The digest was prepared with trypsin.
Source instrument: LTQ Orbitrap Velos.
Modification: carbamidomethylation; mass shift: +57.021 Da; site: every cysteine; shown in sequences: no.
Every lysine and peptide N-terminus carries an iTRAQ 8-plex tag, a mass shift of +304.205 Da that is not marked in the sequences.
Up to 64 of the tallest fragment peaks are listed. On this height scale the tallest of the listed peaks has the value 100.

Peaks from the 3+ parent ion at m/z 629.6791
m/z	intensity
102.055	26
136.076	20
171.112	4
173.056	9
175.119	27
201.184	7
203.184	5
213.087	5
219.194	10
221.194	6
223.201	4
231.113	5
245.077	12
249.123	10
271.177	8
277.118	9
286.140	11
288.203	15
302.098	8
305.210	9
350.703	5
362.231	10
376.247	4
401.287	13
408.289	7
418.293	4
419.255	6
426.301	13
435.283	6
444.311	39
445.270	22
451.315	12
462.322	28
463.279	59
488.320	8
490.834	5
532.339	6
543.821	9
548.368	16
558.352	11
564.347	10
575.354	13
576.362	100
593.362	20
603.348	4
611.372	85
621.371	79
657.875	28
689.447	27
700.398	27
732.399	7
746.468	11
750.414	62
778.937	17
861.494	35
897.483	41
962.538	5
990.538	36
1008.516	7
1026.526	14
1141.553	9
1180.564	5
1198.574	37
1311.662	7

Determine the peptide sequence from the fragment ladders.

The precursor, m/z 629.6791 with charge state 3+, has neutral mass 1886.015 Da.

The y ladder begins at 19.018 (water plus a proton) and is read from the C-terminus:
y1 175.119: +156.101 = R
y2 288.203: +113.084 = L/I
y3 401.287: +113.084 = L/I
y4 564.347: +163.060 = Y
y5 621.371: +57.024 = G
y6 750.414: +129.043 = E
y7 897.483: +147.069 = F
y8 1026.526: +129.043 = E
y9 1141.553: +115.027 = D
y10 1198.574: +57.021 = G
y11 1311.662: +113.088 = L/I
Remaining mass between the last y ion and MH+: 575.36 = an unresolved gap

b series, reading in from the N-terminus, initial value a proton (1.007):
b1 362.231: +361.224 = G with the terminal +304.21
b2 463.279: +101.048 = T
b3 576.362: +113.083 = L/I
b4 689.447: +113.085 = L/I
b5 746.468: +57.021 = G
b6 861.494: +115.026 = D
b7 990.538: +129.044 = E

The matched peptide is GTILGDEFEGYILR, calculated mass 1886.009 Da. Caveat: nothing in these steps tells L from I.

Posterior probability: 0.99
Fragment matches: 175.119: y1, 288.203: y2, 401.287: y3, 564.347: y4, 621.371: y5, 750.414: y6, 897.483: y7, 1026.526: y8, 1141.553: y9, 1198.574: y10, 1311.662: y11, 362.231: b1, 463.279: b2, 576.362: b3, 689.447: b4, 746.468: b5, 861.494: b6, 990.538: b7, 271.177: y2-17, 732.399: y6-18, 1008.516: y8-18, 1180.564: y10-18, 445.270: b2-18, 558.352: b3-18, 435.283: a2, 548.368: a3, 171.112: int LG, 173.056: int GD, 245.077: int DE, 249.123: int EF-28, 277.118: int EF, 286.140: int LGD, 302.098: int GDE, 102.055: imm E, 136.076: imm Y, 305.210: intact tag